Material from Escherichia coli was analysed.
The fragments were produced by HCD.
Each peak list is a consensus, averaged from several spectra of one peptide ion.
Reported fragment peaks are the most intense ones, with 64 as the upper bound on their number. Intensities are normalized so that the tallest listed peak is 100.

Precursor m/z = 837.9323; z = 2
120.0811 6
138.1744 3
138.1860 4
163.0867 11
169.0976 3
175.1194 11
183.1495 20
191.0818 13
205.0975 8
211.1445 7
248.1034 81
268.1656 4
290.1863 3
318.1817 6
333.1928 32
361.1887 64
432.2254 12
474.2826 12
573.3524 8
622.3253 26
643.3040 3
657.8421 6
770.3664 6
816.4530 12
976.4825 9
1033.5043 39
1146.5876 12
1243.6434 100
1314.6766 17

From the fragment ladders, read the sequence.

Precursor: m/z 837.9323; charge: 2+; neutral mass: 1673.850 Da.

Here is the y series, read from the C-terminus and starting from water plus a proton (19.018):
y1 175.1194: +156.1016 = R
y3 474.2826: +299.1632 = a gap that fits L/I + W (order open)
y4 573.3524: +99.0698 = V
y6 816.4530: +243.1006 = a gap that fits D + Q, or E + N, or G + W (order open)
y ion 976.4825: +160.0295 = a gap that fits C + G (order open)
y ion 1033.5043: +57.0218 = G
y ion 1146.5876: +113.0833 = L/I
y ion 1243.6434: +97.0558 = P
From the final y ion to the full peptide (MH+): 431.21 = an unassigned stretch

b-ion series, N-terminus onward, starting at 1.007 (a proton):
b1 191.0818: +190.0745 = F with the terminal +43.01
b2 248.1034: +57.0216 = G
b3 361.1887: +113.0853 = L/I
b4 432.2254: +71.0367 = A
b ion 1314.6766: +882.4512 = an unassigned stretch
From: last b ion; to: whole peptide (MH+ - H2O); difference: 342.17 = a gap that fits R + W (order open)

Across the two ladders, b 1314.6766 to the complement of y 474.2826: 113.09 = L/I
Across the two ladders, b 1314.6766 to the complement of y 175.1194: 186.07 = W

Reading, N- to C-terminus: (+43.01)-FGLAPLG[160.0295 Da][243.1006 Da]VLWR (unresolved stretches are given as masses). Read L as L or I.

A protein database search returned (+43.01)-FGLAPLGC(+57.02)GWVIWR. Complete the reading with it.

The gap of 160.0295 is C(+57.02), calculated 160.031.
The gap of 243.1006 is GW, calculated 243.101.
Total: 1673.850 Da calculated, 1673.850 Da from the precursor.

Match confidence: 99%
Ions assigned:
m/z 1243.64: y10
m/z 248.10: b2
m/z 361.19: b3
m/z 1033.50: y8
m/z 333.19: a3
m/z 622.33: y10(2+)
m/z 183.15: int(PL-28)
m/z 1314.68: b12
m/z 191.08: b1
m/z 432.23: b4
m/z 1146.59: y9
m/z 816.45: y6
m/z 474.28: y3
m/z 175.12: y1
m/z 163.09: a1
m/z 976.48: y7
m/z 573.35: y4
m/z 211.14: int(PL)
m/z 120.08: imm(F)
m/z 657.84: y11(2+)
m/z 268.17: int(PLG)
m/z 169.10: int(AP)